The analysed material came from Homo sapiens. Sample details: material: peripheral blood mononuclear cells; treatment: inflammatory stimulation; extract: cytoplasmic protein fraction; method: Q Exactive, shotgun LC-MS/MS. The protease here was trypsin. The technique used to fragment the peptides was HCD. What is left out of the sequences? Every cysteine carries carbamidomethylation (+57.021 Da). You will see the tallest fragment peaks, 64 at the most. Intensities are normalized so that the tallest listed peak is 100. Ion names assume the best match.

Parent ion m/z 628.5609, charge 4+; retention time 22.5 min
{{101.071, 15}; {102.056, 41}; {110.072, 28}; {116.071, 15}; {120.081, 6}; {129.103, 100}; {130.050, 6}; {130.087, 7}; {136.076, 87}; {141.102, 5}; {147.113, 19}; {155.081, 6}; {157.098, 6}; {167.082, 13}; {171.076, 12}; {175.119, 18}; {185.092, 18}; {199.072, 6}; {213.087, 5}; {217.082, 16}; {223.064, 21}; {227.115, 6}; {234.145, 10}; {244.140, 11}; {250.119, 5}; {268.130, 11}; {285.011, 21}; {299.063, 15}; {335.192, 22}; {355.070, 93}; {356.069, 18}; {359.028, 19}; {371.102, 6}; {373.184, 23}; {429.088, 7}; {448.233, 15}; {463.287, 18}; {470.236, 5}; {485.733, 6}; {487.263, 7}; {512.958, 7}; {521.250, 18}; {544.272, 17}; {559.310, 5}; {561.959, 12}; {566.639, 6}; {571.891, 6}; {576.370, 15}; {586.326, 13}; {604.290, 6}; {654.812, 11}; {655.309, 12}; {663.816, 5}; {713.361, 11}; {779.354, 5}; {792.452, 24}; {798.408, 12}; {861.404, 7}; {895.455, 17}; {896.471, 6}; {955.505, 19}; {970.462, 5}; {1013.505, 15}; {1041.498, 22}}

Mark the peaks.
Q immonium at 101.071, E immonium at 102.056, y1-H2O at 129.103, y1-NH3 at 130.087, Y immonium at 136.076, y1 at 147.113, b2-NH3 at 227.115, y2 at 234.145, b2 at 244.140, y3 at 335.192, b3 at 373.184, y4 at 463.287, b4 at 470.236, b8 2+ at 485.733, b9 2+ at 521.250, y5 at 576.370, b11-H2O 2+ at 604.290, b12-H2O 2+ at 654.812, b12-NH3 2+ at 655.309, b12 2+ at 663.816, b6 at 713.361, y7 at 792.452, y8 at 955.505, b8 at 970.462, a9 at 1013.505, b9 at 1041.498

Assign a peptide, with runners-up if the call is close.
1) SREPKDQEAPSTTEYSEIKTSK (high)

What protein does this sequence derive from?
Sialic acid-binding Ig-like lectin 5 (SIGLEC5, O15389), residues 530 to 551.

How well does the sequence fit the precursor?
That is an error of +0.3 ppm, since the calculated m/z is 628.5607.

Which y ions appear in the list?
y1, y2, y3, y4, y5, y7 and y8.